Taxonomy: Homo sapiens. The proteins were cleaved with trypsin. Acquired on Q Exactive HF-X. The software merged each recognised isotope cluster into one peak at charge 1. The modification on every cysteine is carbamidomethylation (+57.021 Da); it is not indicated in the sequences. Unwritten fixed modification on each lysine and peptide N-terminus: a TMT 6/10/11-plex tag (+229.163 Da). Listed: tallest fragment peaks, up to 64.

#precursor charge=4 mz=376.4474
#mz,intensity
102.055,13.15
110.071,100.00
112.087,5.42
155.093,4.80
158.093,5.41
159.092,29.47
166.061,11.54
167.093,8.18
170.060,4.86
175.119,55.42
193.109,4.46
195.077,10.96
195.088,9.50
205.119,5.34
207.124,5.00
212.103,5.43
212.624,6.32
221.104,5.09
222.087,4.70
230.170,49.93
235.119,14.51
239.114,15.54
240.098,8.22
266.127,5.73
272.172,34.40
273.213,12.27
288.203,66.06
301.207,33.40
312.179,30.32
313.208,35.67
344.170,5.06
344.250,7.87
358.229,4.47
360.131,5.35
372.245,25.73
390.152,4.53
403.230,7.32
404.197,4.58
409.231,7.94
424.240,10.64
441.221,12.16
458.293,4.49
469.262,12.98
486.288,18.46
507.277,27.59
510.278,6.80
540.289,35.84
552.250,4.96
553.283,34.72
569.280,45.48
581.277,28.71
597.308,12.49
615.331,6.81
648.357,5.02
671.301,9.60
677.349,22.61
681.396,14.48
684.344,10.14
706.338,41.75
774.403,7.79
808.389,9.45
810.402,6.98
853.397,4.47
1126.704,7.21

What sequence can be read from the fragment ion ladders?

For the precursor at m/z 376.4474 in charge state 4+, the neutral mass is 1501.760 Da.

y series (read from the C-terminus; start 19.018, water plus a proton):
y1 175.119: +156.101 = R
y2 288.203: +113.084 = L/I
y3 403.230: +115.027 = D
y4 540.289: +137.059 = H
y5 677.349: +137.060 = H
y6 774.403: +97.054 = P
Going from the last y ion to the whole peptide (MH+): 728.36 = unidentified residues

The b ions, taken from the N-terminus, build up from a proton (1.007):
b1 301.207: +300.200 = A with the terminal +229.16
b2 372.245: +71.038 = A
b3 486.288: +114.043 = N
b4 615.331: +129.043 = E

The complement of y 774.403 lies 114.04 from b 615.331: N

This spectrum was matched to AANENPHHDIR, which has a computed mass of 1501.759 Da. The mass differences alone cannot distinguish L from I.

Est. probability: 99%
Assigned peaks:
y1: 175.119
y2: 288.203
y3: 403.230
y4: 540.289
y5: 677.349
y6: 774.403
b1: 301.207
b2: 372.245
b3: 486.288
b4: 615.331
y1-NH3: 158.093
b3-NH3: 469.262
a1: 273.213
a2: 344.250
a3: 458.293
int(PH-CO): 207.124
int(NP): 212.103
int(PH): 235.119
int(HHD): 390.152
imm(E): 102.055
imm(H): 110.071
imm(R-NH3): 112.087
cleaved tag: 230.170